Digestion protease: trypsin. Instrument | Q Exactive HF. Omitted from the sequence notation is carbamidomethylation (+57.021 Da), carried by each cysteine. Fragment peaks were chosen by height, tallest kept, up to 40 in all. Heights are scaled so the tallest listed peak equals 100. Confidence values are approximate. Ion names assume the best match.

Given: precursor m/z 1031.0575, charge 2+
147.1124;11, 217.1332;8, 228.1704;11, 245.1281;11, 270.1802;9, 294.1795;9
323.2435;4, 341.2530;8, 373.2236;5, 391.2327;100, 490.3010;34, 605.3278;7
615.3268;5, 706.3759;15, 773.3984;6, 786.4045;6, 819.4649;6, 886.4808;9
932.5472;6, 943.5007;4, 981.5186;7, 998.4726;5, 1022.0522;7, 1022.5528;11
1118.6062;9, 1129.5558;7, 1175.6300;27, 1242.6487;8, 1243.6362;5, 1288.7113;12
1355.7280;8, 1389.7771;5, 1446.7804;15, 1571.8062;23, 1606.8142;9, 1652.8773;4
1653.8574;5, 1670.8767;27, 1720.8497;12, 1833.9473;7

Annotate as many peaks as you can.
{"147.1124": "y1 +K", "294.1795": "y2 +F", "391.2327": "y3 +P", "490.3010": "y4 +V", "605.3278": "y5 +D", "706.3759": "y6 +T", "819.4649": "y7 +I", "932.5472": "y8 +L", "1118.6062": "y10 +GE", "1175.6300": "y11 +G", "1288.7113": "y12 +L", "1446.7804": "y14 +GT", "1606.8142": "y15 +C", "1720.8497": "y16 +N", "1833.9473": "y17 +L", "981.5186": "y18^2 +K", "228.1704": "b2 +VK", "341.2530": "b3 +L", "615.3268": "b5 +NC", "773.3984": "b7 +GT", "886.4808": "b8 +L", "943.5007": "b9 +G", "1129.5558": "b11 +GE", "1242.6487": "b12 +L", "1355.7280": "b13 +I", "1571.8062": "b15 +TD", "786.4045": "b15^2", "1670.8767": "b16 +V", "373.2236": "y3-H2O", "323.2435": "b3-H2O", "1652.8773": "b16-H2O", "1653.8574": "b16-NH3", "1022.0522": "precursor-H2O^2", "217.1332": "int PF-CO", "245.1281": "int PF", "1022.5528": "precursor-H2O^2 M+1"}

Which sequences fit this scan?
VKLNCGTLGGELITDVPFK (firm)

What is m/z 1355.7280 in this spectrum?
The ion observed at m/z 1355.7280 is b13. It represents the first 13 residues (VKLNCGTLGGELI), charge 1+.